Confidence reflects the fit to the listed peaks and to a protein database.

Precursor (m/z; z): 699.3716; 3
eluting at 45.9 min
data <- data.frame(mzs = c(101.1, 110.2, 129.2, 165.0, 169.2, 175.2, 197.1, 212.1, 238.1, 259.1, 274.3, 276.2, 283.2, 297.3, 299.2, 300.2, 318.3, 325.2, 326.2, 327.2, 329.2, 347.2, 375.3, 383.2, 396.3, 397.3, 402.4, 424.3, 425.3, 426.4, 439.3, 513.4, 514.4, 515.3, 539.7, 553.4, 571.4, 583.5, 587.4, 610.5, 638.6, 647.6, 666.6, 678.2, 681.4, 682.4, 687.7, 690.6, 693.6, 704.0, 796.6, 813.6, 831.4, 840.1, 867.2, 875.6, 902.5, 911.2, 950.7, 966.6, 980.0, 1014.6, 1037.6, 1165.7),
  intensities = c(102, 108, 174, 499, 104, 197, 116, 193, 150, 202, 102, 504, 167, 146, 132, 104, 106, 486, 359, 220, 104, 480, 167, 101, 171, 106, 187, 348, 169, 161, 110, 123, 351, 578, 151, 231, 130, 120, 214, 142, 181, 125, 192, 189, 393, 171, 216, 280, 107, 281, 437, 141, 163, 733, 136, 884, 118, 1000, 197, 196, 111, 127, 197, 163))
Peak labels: y_1 = 175.2 | y_2 = 274.3 | y_3 = 402.4 | y_4 = 587.4 | y_6 = 813.6 | y_7 = 950.7 | y_8 = 1037.6 | y_9 = 1165.7 | y_9(2+) = 583.5 | y_10(2+) = 647.6 | y_11(2+) = 704.0 | y_13(2+) = 796.6 | y_14(2+) = 840.1 | y_15(2+) = 875.6 | y_16(2+) = 911.2 | b_2 = 276.2 | b_3 = 347.2 | y_10-H2O(2+) = 638.6 | b_2-NH3 = 259.1 | b_3-H2O = 329.2 | prec-H2O(3+) = 693.6 | Imm-H = 110.2
Best match: M(ox)QAASGQLQQSHLLK(cam)QVR
Certainty: fairly high, 90%
Lower-ranked matches: none close
Formula: C87H150N30O28S
Calculated mass: 2095.0957 Da
Mass error: -1.3 ppm
Bonds covered: 14 of 17
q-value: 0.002
Measured neutral mass: 2095.093 Da

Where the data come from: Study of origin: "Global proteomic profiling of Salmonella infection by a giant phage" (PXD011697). The material is from Salmonella phage SPN3US. The sample: material: cells; medium: M9CA medium with glucose. The proteins had been digested by trypsin. The mass spectrometer used for acquisition was Orbitrap Fusion Lumos. Low-resolution MS/MS; allow 0.5 m/z on fragment masses.